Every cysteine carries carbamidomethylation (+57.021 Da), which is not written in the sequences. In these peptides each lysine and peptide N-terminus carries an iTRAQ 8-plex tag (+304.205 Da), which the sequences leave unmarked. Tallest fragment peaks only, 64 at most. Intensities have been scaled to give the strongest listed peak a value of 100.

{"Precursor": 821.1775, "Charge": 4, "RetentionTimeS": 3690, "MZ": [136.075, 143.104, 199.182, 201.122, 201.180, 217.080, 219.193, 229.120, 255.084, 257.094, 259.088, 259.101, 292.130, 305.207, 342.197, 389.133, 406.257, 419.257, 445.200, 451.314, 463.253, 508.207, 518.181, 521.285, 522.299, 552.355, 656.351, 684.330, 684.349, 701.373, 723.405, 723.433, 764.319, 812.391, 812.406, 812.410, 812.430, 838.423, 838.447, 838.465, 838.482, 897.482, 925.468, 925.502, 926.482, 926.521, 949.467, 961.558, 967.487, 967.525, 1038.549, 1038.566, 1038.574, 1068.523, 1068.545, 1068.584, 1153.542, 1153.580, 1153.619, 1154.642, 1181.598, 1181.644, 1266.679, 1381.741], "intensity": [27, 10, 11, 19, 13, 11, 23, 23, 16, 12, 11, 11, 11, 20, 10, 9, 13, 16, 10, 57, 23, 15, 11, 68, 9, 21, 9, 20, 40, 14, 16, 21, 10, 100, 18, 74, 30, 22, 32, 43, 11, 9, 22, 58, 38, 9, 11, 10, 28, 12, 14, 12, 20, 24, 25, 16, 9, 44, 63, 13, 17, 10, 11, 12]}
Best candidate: TDYQLIDISEDGFVSLLTEN[Deamidated]GNTK (0.98)
PTMs: deamidation on N20 | Formula: C130[13C]14H229N33[15N]2O51 | Mass error: -0.1 ppm | Matched intensity: 45% | Bonds covered: 16 of 23 | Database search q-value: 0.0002 | Neutral mass: 3280.681 Da
Marked peaks: [(451.314, "y1 +K"), (552.355, "y2 +T"), (723.433, "y4 +GN"), (838.465, "y5 +N[Deamidated]"), (967.487, "y6 +E"), (1068.545, "y7 +T"), (1181.644, "y8 +L"), (1381.741, "y10 +SL"), (406.257, "b1 +T"), (521.285, "b2 +D"), (684.349, "b3 +Y"), (812.410, "b4 +Q"), (925.502, "b5 +L"), (1038.574, "b6 +I"), (1153.619, "b7 +D"), (1266.679, "b8 +I"), (656.351, "a3"), (201.122, "internal-IS"), (217.080, "internal-SE"), (292.130, "internal-YQ"), (136.075, "imm(Y)")]

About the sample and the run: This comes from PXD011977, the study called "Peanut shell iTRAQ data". Origin (species): Arachis hypogaea. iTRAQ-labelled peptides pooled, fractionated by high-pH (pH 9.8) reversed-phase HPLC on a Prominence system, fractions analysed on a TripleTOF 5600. Experimental condition: run type: fraction series; material: shell; extract: high-pH reversed-phase peptide fraction; itraq channels: mixed treatment conditions. Digestion: trypsin. For these measurements the instrument was TripleTOF 5600.